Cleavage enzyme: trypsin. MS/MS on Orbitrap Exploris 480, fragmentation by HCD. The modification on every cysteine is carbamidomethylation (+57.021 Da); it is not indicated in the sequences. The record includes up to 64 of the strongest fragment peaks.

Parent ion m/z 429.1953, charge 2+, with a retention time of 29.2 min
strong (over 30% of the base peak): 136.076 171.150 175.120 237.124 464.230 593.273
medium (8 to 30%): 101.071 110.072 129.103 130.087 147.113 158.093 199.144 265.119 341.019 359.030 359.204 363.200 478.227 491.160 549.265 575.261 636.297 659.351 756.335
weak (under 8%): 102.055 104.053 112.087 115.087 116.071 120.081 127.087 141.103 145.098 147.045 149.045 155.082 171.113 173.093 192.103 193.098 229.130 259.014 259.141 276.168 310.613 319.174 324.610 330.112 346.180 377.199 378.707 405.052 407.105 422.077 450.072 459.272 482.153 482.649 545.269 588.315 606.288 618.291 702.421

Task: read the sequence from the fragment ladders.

Precursor m/z 429.1953 at 2+ works out to 856.376 Da neutral mass.

y series, C-terminal residue first, counted from water plus a proton (19.018):
y1 175.120: +156.102 = R
y3 377.199: +202.079 = a gap (could be A + M, or T + T, in either order)
y4 464.230: +87.031 = S
y5 593.273: +129.043 = E
y6 756.335: +163.062 = Y
From the last y ion up to MH+: 101.05 = T

These steps get as far as TYES[gap 202.079]R, leaving the gaps open.

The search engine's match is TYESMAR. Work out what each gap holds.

MA weighs 202.078, for the gap of 202.079.
Whole peptide: calculated 856.375 Da, measured 856.376.

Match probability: 99%
Fragment assignments: 175.120: y1, 377.199: y3, 464.230: y4, 593.273: y5, 756.335: y6, 265.119: b2, 158.093: y1-17, 229.130: y2-17, 575.261: y5-18, 237.124: a2, 102.055: Imm-E, 104.053: Imm-M, 112.087: Imm-R-17, 136.076: Imm-Y